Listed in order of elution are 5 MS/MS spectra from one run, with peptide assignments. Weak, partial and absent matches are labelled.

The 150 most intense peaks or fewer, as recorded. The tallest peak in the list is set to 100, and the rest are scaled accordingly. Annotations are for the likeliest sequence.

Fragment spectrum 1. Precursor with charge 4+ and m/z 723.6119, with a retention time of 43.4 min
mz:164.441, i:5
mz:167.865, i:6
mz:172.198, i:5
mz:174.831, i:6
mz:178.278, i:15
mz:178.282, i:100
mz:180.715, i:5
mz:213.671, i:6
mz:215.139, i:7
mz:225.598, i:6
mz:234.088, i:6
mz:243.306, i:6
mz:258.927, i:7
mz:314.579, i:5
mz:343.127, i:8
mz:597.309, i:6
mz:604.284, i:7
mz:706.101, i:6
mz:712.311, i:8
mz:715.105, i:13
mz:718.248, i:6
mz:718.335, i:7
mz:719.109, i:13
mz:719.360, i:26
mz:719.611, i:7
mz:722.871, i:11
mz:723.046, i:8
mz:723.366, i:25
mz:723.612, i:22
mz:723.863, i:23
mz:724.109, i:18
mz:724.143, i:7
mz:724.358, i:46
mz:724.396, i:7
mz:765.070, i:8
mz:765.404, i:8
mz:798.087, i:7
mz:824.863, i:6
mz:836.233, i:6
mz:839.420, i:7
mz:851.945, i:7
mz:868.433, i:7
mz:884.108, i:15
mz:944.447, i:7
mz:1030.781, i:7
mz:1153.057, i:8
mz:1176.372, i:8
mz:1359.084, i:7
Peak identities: none
First choice: none found

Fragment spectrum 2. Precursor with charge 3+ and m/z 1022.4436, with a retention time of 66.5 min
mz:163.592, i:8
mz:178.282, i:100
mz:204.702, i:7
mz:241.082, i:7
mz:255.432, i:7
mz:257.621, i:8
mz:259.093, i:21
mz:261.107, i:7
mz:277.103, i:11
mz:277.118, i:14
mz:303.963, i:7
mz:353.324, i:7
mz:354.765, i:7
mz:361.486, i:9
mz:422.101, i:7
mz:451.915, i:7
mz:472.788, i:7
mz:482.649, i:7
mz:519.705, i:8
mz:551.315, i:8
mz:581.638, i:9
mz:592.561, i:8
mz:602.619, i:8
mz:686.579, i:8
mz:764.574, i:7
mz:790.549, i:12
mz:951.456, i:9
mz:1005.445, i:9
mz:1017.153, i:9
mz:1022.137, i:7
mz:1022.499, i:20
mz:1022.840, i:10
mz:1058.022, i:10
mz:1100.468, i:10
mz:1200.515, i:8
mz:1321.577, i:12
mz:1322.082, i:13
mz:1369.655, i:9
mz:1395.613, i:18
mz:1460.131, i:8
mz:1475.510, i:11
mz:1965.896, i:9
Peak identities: none
First choice: none found

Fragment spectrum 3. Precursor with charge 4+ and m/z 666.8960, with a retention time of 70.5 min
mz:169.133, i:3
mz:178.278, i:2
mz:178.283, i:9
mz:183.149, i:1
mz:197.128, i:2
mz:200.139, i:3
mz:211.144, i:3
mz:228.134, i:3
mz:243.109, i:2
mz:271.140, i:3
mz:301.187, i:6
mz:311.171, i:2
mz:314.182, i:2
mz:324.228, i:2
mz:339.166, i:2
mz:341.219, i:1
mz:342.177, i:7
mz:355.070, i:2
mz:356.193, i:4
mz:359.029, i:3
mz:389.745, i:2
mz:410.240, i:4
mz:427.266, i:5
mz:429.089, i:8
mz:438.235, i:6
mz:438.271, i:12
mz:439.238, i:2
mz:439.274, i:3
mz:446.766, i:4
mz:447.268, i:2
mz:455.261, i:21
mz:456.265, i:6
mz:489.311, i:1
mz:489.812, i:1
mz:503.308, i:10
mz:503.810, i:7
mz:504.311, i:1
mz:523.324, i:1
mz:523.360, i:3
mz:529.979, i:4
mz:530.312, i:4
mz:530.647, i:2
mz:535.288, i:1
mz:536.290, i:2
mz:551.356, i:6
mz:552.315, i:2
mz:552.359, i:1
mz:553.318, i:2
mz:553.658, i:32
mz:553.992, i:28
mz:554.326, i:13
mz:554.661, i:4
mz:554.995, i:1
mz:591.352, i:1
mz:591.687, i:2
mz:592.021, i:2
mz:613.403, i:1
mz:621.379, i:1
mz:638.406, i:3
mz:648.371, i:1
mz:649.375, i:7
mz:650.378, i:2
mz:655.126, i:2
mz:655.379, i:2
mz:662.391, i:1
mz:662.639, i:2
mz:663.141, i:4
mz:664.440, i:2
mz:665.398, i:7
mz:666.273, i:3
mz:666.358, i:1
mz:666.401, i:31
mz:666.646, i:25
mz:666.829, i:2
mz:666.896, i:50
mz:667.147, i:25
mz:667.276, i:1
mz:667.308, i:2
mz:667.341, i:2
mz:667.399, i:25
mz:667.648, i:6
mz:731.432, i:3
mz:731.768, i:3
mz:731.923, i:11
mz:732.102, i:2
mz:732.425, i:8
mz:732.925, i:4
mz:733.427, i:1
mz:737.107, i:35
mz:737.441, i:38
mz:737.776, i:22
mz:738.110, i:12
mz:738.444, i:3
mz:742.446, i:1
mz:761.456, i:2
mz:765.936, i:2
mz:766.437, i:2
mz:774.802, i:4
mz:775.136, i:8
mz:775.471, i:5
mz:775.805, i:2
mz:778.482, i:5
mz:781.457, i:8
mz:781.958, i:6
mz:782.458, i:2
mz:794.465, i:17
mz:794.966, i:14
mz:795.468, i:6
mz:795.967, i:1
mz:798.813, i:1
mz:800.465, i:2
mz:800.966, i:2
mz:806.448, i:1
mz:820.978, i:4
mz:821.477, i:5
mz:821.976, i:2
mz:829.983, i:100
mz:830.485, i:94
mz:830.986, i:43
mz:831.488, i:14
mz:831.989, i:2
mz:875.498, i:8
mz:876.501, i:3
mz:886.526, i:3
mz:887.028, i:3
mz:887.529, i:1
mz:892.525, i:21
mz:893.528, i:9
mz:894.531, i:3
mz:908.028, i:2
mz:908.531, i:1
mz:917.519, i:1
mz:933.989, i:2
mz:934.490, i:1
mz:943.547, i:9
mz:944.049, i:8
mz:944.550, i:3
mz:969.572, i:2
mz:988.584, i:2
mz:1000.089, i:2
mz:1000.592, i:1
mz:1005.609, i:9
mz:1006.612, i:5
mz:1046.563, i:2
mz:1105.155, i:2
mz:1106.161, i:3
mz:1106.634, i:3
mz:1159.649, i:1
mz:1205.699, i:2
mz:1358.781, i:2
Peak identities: none
First choice: none found

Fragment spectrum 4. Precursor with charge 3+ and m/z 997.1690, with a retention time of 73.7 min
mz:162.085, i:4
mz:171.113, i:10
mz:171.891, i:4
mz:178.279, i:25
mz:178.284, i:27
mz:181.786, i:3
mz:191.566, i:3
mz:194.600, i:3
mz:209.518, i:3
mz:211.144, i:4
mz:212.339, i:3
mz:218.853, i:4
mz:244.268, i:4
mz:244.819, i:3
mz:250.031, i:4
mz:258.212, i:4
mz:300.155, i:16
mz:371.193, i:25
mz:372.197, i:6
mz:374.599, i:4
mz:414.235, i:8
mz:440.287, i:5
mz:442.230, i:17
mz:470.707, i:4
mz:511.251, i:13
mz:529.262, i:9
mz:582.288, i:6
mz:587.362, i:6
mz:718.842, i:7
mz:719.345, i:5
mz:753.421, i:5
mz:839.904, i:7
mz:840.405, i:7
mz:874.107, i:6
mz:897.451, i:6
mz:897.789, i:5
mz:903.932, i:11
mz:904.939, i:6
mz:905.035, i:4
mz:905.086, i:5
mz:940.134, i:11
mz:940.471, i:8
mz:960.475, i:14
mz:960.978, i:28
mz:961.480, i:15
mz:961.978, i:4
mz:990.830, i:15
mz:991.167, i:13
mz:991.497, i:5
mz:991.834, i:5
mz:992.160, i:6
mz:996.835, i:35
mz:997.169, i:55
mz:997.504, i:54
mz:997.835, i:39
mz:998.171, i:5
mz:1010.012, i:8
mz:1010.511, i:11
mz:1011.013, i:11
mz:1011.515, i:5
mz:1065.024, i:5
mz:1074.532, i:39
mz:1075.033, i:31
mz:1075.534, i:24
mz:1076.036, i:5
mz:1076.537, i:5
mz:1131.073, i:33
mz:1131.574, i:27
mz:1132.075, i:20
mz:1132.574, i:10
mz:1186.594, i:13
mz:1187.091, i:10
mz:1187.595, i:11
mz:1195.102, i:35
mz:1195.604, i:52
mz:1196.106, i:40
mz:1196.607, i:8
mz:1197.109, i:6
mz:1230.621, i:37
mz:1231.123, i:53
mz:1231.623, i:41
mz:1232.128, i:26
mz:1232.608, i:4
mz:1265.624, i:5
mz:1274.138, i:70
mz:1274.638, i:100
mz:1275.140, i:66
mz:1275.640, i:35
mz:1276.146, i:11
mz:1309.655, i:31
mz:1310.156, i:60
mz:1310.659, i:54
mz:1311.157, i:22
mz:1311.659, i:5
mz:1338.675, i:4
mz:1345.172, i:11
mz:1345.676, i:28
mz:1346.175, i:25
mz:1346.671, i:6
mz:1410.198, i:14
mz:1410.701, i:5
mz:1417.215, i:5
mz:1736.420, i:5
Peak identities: none
First choice: no confident match

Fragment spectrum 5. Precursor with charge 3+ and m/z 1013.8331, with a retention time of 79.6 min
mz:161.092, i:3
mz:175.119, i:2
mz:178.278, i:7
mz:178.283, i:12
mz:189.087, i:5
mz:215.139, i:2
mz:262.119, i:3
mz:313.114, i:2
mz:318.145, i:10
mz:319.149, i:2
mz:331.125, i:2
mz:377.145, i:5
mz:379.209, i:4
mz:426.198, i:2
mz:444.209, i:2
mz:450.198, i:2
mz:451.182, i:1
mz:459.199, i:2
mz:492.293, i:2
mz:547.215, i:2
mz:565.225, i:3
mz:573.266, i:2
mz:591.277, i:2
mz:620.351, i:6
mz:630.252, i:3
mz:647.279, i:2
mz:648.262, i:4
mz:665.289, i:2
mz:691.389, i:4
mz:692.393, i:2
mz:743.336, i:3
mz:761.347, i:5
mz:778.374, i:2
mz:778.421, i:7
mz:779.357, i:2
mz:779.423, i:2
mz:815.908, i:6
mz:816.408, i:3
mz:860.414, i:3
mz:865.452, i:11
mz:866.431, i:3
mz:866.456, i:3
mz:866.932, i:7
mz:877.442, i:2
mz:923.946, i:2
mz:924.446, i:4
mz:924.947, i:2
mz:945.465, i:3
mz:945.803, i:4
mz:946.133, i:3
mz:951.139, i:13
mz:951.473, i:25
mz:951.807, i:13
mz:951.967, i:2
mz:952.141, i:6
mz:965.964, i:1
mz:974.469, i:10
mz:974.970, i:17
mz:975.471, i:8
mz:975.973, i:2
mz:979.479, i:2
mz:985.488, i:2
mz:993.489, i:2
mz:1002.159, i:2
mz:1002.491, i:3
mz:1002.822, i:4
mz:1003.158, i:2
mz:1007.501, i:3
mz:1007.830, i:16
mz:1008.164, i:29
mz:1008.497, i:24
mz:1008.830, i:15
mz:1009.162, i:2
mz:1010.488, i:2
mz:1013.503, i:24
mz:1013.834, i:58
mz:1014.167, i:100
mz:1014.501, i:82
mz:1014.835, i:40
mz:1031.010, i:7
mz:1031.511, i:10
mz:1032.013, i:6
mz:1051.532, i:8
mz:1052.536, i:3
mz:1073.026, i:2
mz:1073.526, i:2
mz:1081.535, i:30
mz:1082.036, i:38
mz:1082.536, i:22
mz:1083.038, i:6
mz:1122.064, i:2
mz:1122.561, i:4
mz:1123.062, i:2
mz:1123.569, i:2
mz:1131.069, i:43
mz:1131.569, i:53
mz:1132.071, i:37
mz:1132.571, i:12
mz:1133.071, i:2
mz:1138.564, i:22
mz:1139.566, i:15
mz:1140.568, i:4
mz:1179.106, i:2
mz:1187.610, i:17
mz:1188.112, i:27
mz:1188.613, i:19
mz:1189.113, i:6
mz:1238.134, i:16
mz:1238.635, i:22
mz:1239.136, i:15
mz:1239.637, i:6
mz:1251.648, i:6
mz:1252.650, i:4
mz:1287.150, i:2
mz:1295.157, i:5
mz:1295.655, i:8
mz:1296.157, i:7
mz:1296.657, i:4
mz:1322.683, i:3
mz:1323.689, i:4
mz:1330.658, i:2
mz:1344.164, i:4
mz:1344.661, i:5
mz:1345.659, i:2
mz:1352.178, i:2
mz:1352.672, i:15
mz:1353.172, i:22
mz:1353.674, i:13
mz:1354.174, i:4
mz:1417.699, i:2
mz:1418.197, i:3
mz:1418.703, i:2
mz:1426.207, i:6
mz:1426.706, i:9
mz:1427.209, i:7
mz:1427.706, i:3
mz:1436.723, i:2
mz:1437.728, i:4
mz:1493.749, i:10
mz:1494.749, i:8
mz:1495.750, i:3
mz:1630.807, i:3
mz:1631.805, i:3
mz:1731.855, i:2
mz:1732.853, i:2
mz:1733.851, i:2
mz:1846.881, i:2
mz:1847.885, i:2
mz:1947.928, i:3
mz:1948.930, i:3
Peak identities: none
First choice: unassigned

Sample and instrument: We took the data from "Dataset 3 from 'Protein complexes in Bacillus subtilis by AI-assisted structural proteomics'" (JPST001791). Sample organism: Bacillus subtilis subsp. subtilis str. 168. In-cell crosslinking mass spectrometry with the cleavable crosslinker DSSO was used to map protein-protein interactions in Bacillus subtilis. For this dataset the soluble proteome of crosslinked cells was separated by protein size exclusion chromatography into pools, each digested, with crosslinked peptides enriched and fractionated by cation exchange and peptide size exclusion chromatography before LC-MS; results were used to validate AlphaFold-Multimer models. Sample conditions: strain: 168; material: cells, soluble proteome; treatment: in-cell crosslinking with DSSO; extract: crosslinked peptides enriched by cation exchange and size exclusion chromatography. The peptides result from digestion with trypsin. Which instrument? Orbitrap Fusion Lumos.